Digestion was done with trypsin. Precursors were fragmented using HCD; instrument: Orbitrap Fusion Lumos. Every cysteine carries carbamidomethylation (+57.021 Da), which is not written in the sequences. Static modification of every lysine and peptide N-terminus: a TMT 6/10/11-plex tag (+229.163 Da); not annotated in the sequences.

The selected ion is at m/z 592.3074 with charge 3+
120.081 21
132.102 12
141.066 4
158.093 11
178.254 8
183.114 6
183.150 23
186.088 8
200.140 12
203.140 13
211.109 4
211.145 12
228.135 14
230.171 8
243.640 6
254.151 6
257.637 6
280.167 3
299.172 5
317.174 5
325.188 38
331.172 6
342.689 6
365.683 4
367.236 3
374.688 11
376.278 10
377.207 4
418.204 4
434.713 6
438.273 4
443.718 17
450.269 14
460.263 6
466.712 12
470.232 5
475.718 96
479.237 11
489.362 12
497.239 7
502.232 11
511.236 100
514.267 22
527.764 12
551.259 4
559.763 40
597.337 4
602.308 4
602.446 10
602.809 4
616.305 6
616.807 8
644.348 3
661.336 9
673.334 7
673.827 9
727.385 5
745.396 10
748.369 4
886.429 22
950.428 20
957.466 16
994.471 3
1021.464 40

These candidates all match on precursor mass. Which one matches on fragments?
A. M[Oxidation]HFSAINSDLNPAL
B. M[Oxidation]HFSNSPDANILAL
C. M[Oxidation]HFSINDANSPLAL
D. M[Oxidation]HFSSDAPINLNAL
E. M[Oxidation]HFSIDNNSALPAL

D, peptide M[Oxidation]HFSSDAPINLNAL.

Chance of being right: 0.98
Assignments: 132.102 = y1+, 203.140 = y2+, 377.207 = b1+, 514.267 = b2+, 257.637 = b2++, 661.336 = b3+, 331.172 = b3++, 748.369 = b4+, 374.688 = b4++, 418.204 = b5++, 950.428 = b6+, 475.718 = b6++, 1021.464 = b7+, 511.236 = b7++, 559.763 = b8++, 616.305 = b9++, 299.172 = y3-H2O+, 450.269 = b2-CH4SO+, 597.337 = b3-CH4SO+, 365.683 = b4-H2O++, 886.429 = b6-CH4SO+, 466.712 = b6-H2O++, 957.466 = b7-CH4SO+, 502.232 = b7-H2O++, 158.093 = int(NA-CO), 183.150 = int(PI-CO), 186.088 = int(NA), 200.140 = int(IN-CO), 211.145 = int(PI), 228.135 = int(IN), 325.188 = int(PIN), 438.273 = int(PINL), 120.081 = immonium F, 230.171 = tag ion, 616.807 = b9++ isotope